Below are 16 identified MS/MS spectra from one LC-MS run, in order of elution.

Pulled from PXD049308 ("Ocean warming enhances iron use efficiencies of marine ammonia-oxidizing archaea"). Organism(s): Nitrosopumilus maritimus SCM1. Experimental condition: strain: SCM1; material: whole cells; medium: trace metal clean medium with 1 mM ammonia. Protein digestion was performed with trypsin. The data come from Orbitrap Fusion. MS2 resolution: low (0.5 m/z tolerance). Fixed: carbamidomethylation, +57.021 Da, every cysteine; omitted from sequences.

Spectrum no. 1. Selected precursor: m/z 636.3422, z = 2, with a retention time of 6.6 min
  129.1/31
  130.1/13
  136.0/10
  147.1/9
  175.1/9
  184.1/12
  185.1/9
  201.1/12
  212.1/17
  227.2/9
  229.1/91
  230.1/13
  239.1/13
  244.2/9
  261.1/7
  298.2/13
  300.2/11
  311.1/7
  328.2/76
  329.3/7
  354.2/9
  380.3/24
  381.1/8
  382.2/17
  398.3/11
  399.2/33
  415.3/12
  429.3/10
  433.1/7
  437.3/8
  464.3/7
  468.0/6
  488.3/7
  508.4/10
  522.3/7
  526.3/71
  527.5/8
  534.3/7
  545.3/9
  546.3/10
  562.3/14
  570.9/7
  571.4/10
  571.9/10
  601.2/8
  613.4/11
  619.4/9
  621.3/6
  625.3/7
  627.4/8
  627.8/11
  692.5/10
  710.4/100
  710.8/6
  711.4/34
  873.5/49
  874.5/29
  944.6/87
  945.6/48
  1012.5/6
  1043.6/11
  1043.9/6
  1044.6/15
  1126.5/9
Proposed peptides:
#1 NNVAYPSPPGKK 99%
Organism: Nitrosopumilus maritimus
Labelled peaks:
710.4	y7
229.1	b2
944.6	y9
328.2	b3
526.3	y5
873.5	y8
945.6	y9 13C
399.2	b4
129.1	y1-H2O
874.5	y8 13C
382.2	b4-NH3
212.1	b2-NH3
562.3	b5
201.1	a2
300.2	a3
613.4	y6
1043.6	y10
136.0	Imm-Y
429.3	y4
508.4	y5-H2O
692.5	y7-H2O
545.3	b5-NH3
147.1	y1
437.3	y8^2
627.4	p-H2O^2
527.5	y5 13C
534.3	a5
311.1	b3-NH3
522.3	y10^2

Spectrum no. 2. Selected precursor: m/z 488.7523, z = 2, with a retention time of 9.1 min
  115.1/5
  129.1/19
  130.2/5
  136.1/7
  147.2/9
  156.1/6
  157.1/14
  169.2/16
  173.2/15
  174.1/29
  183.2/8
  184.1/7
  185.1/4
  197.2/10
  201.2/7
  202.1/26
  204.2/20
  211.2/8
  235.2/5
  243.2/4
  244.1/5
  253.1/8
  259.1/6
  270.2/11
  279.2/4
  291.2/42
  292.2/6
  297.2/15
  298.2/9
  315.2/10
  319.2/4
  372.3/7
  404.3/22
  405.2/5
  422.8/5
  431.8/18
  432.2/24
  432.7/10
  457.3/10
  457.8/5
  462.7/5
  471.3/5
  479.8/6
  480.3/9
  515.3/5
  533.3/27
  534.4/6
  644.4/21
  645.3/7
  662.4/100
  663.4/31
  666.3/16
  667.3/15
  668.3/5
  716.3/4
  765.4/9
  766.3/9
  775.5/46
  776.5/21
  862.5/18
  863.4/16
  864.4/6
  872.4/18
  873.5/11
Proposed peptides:
#1 NSIEEISGK 99%
Organism: Nitrosopumilus maritimus
Labelled peaks:
662.4	y6
775.5	y7
291.2	y3
663.4	y6 13C
174.1	a2
533.3	y5
202.1	b2
404.3	y4
776.5	y7 13C
644.4	y6-H2O
204.2	y2
129.1	y1-H2O
431.8	y8^2
862.5	y8
297.2	b3-H2O
315.2	b3
147.2	y1
479.8	p-H2O^2
534.4	y5 13C
405.2	y4 13C
515.3	y5-H2O

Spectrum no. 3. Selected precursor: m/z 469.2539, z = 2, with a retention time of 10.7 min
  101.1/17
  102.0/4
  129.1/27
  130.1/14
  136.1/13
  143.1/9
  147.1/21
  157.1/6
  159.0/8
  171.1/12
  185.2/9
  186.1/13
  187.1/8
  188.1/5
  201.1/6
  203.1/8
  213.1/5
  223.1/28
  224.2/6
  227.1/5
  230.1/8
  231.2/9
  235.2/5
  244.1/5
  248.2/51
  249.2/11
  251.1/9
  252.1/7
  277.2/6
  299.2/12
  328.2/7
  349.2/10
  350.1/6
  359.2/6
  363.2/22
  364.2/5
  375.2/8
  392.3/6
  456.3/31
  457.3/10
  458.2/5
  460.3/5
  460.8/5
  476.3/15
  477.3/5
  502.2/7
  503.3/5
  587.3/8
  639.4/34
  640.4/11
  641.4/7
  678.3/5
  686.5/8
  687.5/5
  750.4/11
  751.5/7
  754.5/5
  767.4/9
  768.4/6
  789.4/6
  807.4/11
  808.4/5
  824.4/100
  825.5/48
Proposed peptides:
#1 IGQYLDTK 99%
Organism: Nitrosopumilus maritimus
Labelled peaks:
824.4	y7
248.2	y2
825.5	y7 13C
639.4	y5
129.1	y1-H2O
363.2	y3
147.1	y1
476.3	y4
136.1	Imm-Y
171.1	b2
299.2	b3
807.4	y7-NH3
640.4	y5 13C
750.4	y6-NH3
767.4	y6
231.2	y2-NH3
143.1	a2
460.3	p-H2O^2
808.4	y7-NH3 13C
364.2	y3 13C
477.3	y4 13C

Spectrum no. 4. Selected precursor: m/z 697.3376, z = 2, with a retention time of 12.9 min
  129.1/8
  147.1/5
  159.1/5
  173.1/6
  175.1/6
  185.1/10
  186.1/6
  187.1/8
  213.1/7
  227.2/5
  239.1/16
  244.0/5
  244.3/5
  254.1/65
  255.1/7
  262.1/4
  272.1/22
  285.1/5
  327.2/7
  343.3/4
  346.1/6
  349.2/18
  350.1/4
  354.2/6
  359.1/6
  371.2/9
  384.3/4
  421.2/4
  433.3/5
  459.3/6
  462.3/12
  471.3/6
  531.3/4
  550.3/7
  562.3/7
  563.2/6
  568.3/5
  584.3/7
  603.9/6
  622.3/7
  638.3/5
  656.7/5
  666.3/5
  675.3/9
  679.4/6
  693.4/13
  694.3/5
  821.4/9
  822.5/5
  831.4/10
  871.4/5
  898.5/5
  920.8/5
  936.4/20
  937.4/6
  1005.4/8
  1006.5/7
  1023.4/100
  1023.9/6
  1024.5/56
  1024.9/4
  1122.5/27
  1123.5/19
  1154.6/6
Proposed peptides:
#1 GTLVSDQACISDK 99%
Organism: Nitrosopumilus maritimus
Labelled peaks:
1023.4	y9
254.1	b3-H2O
1122.5	y10
272.1	b3
936.4	y8
1123.5	y10 13C
349.2	y3
693.4	y6
462.3	y4
675.3	y6-H2O
821.4	y7
371.2	b4
129.1	y1-H2O
1005.4	y9-H2O
622.3	y5
937.4	y8 13C
694.3	y6 13C
822.5	y7 13C
159.1	b2
147.1	y1
262.1	y2
350.1	y3 13C
343.3	a4

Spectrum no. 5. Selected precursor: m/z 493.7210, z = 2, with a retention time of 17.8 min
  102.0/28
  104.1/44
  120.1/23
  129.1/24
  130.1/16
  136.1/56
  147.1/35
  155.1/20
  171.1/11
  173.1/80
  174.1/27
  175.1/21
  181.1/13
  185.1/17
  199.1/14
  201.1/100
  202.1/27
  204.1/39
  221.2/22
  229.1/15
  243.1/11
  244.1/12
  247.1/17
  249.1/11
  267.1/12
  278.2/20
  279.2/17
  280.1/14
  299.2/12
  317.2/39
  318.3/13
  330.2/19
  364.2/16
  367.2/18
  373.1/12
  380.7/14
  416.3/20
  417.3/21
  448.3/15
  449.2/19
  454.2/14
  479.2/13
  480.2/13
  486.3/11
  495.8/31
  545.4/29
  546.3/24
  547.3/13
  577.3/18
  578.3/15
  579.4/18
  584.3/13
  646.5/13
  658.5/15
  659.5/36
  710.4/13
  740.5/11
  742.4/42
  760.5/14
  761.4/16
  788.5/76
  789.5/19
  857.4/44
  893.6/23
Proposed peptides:
#1 MDYEAVMK 90%
Organism: Nitrosopumilus maritimus
Labelled peaks:
136.1	Imm-Y
147.1	y1
129.1	y1-H2O
278.2	y2
577.3	y5
247.1	b2
229.1	b2-H2O
448.3	y4
740.5	y6

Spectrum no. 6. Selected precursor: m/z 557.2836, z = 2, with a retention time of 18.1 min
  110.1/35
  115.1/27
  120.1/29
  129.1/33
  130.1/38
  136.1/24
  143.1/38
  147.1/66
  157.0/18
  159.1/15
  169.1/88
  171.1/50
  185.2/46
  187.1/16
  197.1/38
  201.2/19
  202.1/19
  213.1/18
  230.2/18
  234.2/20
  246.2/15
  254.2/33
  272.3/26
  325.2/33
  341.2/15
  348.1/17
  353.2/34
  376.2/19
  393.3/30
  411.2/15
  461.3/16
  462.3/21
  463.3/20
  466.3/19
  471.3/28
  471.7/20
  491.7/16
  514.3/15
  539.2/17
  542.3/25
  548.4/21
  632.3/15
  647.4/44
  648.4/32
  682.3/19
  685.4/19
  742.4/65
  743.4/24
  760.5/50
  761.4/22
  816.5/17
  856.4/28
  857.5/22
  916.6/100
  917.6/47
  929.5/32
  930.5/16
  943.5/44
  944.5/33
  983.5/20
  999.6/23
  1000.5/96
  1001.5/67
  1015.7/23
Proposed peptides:
#1 LGSNGYEFVK 99%
Organism: Nitrosopumilus maritimus
Labelled peaks:
1000.5	y9
1001.5	y9 13C
147.1	y1
742.4	y6
171.1	b2
943.5	y8
143.1	a2
129.1	y1-H2O
944.5	y8 13C
393.3	y3
120.1	Imm-F
856.4	y7
136.1	Imm-Y
743.4	y6 13C
548.4	p-H2O^2
983.5	y9-NH3
685.4	y5
376.2	y3-NH3
230.2	a3
246.2	y2
411.2	b5-H2O

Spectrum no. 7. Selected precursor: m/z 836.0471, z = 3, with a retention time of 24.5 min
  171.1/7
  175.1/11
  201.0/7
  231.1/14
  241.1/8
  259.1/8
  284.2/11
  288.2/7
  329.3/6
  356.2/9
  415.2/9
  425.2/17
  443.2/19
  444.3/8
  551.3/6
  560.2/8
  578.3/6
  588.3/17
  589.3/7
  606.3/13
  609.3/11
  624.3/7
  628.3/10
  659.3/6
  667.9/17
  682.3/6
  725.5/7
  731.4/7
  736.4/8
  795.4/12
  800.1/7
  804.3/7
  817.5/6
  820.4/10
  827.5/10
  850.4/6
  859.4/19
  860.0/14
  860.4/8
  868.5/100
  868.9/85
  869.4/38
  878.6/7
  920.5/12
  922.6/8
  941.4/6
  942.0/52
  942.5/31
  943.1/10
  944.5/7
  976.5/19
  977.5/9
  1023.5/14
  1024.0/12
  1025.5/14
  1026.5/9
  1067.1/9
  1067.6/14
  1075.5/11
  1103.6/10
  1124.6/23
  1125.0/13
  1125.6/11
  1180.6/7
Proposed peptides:
#1 EEDSYFPCVASHDSLKDEIHK 90%
Organism: Nitrosopumilus maritimus
Labelled peaks:
868.5	y15^2 or b7
942.0	y16^2
1124.6	y19^2
443.2	b4-H2O
859.4	y15-H2O^2
231.1	a2 or b4^2
1023.5	y17^2
606.3	b5-H2O
284.2	y2
628.3	y16^3
820.4	y14^2
1067.1	y18^2
356.2	b3-H2O
259.1	b2
444.3	b4-H2O 13C
241.1	b2-H2O
850.4	b7-H2O

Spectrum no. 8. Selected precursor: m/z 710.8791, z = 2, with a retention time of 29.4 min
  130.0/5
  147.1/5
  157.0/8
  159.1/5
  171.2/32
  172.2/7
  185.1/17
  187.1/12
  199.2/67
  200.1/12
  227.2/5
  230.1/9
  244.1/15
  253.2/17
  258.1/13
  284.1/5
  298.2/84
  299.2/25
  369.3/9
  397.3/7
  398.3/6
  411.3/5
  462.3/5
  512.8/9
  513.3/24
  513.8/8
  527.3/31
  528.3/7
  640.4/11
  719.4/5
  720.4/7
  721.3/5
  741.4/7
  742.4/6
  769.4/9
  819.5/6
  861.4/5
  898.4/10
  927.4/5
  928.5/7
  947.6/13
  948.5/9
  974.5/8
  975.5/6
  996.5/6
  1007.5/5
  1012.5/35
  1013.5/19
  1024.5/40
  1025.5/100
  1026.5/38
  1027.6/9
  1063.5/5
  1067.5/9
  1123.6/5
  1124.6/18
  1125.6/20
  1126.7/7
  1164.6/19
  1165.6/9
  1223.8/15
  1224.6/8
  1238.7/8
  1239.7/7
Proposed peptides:
#1 VVVVPWNTSYEK 99%
Organism: Nitrosopumilus maritimus
Labelled peaks:
298.2	b3
199.2	b2
1024.5	y8
171.2	a2
258.1	y2-H2O
512.8	y8^2
369.3	a4
397.3	b4
741.4	y6
1007.5	y8-NH3
147.1	y1
159.1	Imm-W
1123.6	y9
927.4	y7
130.0	y1-NH3

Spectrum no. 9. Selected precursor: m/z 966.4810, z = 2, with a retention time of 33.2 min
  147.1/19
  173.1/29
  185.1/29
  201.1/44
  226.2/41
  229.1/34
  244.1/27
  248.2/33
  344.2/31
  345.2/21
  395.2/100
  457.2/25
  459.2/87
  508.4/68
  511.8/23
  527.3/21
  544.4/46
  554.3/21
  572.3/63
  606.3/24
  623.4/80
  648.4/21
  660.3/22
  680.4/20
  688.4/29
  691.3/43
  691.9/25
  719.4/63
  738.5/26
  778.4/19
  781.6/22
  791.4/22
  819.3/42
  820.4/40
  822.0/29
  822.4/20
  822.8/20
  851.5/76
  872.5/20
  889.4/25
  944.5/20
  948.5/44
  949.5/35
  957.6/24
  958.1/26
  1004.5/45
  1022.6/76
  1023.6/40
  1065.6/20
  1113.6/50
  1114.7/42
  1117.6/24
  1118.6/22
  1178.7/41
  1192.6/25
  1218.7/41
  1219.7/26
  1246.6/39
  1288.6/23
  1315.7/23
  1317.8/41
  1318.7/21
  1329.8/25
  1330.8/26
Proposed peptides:
#1 FATCAHMPYLPNLATPK 90%
Organism: Nitrosopumilus maritimus
Labelled peaks:
1113.6	y10
201.1	b2-H2O
691.3	y12^2
819.3	b7
1114.7	y10 13C
226.2	y2-H2O
688.4	b6
244.1	y2
1192.6	b10
957.6	p-H2O^2
791.4	a7
660.3	a6
147.1	y1

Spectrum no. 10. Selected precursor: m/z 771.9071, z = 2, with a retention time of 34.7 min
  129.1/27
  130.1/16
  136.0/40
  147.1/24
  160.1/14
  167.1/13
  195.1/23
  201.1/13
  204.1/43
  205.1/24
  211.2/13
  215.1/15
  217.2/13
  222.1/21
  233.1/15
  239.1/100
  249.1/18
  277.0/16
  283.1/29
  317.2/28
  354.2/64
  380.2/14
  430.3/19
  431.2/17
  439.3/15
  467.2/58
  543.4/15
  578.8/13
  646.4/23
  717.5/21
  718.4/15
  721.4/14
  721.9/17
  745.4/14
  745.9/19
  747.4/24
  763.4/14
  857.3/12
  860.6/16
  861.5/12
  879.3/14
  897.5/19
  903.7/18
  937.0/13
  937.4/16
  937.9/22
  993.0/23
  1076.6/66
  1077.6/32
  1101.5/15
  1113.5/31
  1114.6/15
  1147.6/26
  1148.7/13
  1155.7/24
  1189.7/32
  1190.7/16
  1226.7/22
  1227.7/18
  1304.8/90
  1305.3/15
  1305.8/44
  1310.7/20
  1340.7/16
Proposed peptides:
#1 THDISELTSELIGK 99%
Organism: Nitrosopumilus maritimus
Labelled peaks:
239.1	b2
1304.8	y12
1076.6	y10
354.2	b3
467.2	b4
204.1	y2
1189.7	y11
1077.6	y10 13C
1113.5	b10
317.2	y3
129.1	y1-H2O
747.4	y7
147.1	y1
646.4	y6
1226.7	b11
430.3	y4
897.5	b8
1227.7	b11 13C
1190.7	y11 13C
860.6	y8
439.3	a4
1114.6	b10 13C
721.4	y13^2
879.3	b8-H2O
211.2	a2

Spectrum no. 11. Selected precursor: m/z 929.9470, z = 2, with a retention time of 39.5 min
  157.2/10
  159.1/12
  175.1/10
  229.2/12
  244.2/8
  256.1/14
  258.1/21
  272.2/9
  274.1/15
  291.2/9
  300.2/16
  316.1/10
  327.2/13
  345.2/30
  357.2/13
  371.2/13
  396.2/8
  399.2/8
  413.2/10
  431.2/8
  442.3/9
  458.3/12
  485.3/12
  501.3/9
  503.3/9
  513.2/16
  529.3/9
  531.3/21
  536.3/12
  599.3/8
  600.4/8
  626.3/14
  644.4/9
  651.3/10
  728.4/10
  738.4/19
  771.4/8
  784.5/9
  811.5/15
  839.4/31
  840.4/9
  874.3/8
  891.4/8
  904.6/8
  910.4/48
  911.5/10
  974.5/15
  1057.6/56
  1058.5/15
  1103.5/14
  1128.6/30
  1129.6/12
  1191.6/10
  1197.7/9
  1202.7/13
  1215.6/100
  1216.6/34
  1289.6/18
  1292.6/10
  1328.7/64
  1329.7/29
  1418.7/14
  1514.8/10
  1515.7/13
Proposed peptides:
#1 SSVAWLSAFATSDSGTSGK 99%
Organism: Nitrosopumilus maritimus
Labelled peaks:
1215.6	y13
1328.7	y14
1057.6	y11
910.4	y10
1216.6	y13 13C
839.4	y9
1128.6	y12
345.2	b4
1329.7	y14 13C
531.3	b5
738.4	y8
513.2	b5-H2O
1058.5	y11 13C
274.1	b3
1103.5	b11-H2O
626.3	b6-H2O
256.1	b3-H2O
327.2	b4-H2O
536.3	y6
1129.6	y12 13C
159.1	Imm-W
651.3	y7
911.5	y10 13C
1514.8	y15
175.1	b2
157.2	b2-H2O
644.4	b6
840.4	y9 13C
503.3	a5
784.5	b8-H2O
291.2	y3
529.3	y11^2
431.2	y5-H2O
599.3	y13-H2O^2

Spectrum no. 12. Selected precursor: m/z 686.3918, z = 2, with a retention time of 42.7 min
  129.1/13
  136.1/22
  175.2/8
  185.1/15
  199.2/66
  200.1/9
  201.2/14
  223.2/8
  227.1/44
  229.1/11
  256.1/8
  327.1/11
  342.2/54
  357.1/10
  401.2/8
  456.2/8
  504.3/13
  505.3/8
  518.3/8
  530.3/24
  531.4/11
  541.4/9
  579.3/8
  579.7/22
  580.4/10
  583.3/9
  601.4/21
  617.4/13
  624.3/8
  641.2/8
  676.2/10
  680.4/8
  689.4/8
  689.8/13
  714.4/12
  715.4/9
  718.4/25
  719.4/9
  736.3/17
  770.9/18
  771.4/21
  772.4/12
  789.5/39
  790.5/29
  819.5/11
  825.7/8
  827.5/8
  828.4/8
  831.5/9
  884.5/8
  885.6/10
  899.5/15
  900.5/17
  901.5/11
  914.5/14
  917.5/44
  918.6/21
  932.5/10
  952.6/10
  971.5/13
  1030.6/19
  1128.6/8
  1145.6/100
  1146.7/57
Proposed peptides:
#1 IIDIQATIDELK 99%
Organism: Nitrosopumilus maritimus
Labelled peaks:
1145.6	y10
199.2	a2
1146.7	y10 13C
342.2	b3
227.1	b2
917.5	y8
789.5	y7
718.4	y6
918.6	y8 13C
1030.6	y9
900.5	y8-NH3
899.5	y8-H2O
129.1	y1-H2O
617.4	y5
504.3	y4
901.5	y8-NH3 13C
583.3	b5
719.4	y6 13C
1128.6	y10-NH3

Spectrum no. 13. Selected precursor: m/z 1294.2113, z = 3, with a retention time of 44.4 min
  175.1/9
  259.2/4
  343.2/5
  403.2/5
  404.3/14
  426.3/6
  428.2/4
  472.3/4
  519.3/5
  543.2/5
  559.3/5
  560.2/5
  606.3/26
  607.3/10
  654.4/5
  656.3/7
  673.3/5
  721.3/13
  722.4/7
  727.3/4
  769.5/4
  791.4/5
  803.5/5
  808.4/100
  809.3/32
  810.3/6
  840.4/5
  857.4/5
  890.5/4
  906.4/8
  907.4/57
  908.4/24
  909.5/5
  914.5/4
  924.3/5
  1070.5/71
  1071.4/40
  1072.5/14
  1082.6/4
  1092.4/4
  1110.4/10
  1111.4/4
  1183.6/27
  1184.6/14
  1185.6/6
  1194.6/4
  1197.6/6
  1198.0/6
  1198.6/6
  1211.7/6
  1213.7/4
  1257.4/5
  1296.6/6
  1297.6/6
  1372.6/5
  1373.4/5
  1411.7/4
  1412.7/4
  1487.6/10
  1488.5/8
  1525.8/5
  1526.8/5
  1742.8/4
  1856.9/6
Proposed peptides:
#1 EFGSSGDDEGEFDDPSGLALNSENDLLYVSDSDNDR 90%
Organism: Nitrosopumilus maritimus
Labelled peaks:
808.4	y7
1070.5	y9
907.4	y8
1071.4	y9 13C
809.3	y7 13C
1183.6	y10
606.3	y5
908.4	y8 13C
1184.6	y10 13C
404.3	y3
721.3	y6
1110.4	b11
1487.6	b14
607.3	y5 13C
175.1	y1
1488.5	b14 13C
906.4	b9-H2O
722.4	y6 13C
1197.6	y22^2
1296.6	y11
924.3	b9
519.3	y4
1372.6	b13
1257.4	b12
1525.8	y13
1526.8	y13 13C
1373.4	b13 13C
791.4	y7-NH3
403.2	b4-H2O
890.5	y8-NH3
1111.4	b11 13C
1411.7	y12
1412.7	y12 13C
259.2	b2-H2O
1092.4	b11-H2O

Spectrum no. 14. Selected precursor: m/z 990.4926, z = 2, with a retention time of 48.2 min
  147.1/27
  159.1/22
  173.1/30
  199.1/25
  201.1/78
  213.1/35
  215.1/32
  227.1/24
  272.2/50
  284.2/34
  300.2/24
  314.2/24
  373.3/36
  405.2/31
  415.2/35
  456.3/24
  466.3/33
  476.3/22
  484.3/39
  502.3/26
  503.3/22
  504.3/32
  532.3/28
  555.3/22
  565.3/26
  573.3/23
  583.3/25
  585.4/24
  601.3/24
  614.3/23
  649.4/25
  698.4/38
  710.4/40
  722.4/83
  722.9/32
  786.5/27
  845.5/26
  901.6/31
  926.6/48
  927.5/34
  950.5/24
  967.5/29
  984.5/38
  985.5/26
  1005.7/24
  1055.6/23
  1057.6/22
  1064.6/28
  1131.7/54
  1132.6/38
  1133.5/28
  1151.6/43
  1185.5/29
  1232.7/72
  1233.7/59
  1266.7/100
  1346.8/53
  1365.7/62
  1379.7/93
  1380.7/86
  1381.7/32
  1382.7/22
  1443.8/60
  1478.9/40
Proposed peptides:
#1 SIVDSVFTFEQAAEAHTK 98%
Organism: Nitrosopumilus maritimus
Labelled peaks:
1379.7	y12
1380.7	y12 13C
201.1	b2
1232.7	y11
1233.7	y11 13C
1131.7	y10
272.2	a3
1478.9	y13
484.3	b5-H2O
1132.6	y10 13C
984.5	y9
415.2	b4
173.1	a2
967.5	y9-NH3
147.1	y1
502.3	b5
985.5	y9 13C
583.3	b6-H2O
585.4	y5
601.3	b6
456.3	y4
300.2	b3
573.3	a6

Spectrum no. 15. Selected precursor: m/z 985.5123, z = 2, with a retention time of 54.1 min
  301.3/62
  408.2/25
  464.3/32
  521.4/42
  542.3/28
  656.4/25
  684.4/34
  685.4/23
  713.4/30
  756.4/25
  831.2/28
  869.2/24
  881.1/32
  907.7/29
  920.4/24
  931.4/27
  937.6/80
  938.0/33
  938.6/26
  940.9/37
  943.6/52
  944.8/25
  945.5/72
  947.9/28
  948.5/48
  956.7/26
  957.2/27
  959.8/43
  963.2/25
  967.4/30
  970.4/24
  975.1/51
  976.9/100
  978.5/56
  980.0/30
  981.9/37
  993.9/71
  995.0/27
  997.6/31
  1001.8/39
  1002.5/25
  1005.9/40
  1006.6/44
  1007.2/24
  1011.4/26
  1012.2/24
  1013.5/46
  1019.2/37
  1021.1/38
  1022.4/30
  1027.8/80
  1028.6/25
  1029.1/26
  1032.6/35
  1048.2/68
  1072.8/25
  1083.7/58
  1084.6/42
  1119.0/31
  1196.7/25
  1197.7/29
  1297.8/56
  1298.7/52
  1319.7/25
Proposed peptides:
#1 EDIDSLTIVPYFLYPGK 90%
Organism: Nitrosopumilus maritimus
Labelled peaks:
976.9	p-H2O^2
301.3	y3
1083.7	y9
1297.8	y11
1298.7	y11 13C
1084.6	y9 13C
464.3	y4
542.3	b5-H2O
1196.7	y10
756.4	b7-H2O

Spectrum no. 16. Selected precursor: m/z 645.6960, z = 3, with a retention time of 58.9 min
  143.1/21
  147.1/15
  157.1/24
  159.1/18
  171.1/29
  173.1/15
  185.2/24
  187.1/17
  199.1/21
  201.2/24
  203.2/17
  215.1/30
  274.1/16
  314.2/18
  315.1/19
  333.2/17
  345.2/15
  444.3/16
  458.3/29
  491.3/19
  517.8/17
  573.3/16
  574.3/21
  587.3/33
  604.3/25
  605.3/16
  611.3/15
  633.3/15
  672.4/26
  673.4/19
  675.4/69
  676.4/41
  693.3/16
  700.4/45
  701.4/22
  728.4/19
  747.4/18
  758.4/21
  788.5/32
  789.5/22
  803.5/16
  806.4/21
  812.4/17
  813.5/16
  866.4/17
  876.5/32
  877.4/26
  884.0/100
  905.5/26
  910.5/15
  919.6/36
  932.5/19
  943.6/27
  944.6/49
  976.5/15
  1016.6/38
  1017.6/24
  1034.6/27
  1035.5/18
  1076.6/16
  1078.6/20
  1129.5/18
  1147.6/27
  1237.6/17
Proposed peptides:
#1 EINAHQLIDLIALSAWK 99%
Organism: Nitrosopumilus maritimus
Labelled peaks:
675.4	y6
1016.6	y9
919.6	b8
587.3	y5-NH3
788.5	y7
215.1	a2
1034.6	b9
1147.6	b10
604.3	y5
1017.6	y9 13C
806.4	b7
574.3	b10^2
315.1	y2-H2O
491.3	y4
159.1	Imm-W
1035.5	b9 13C
1129.5	y10 or b10-H2O
517.8	b9^2
333.2	y2
693.3	b6
147.1	y1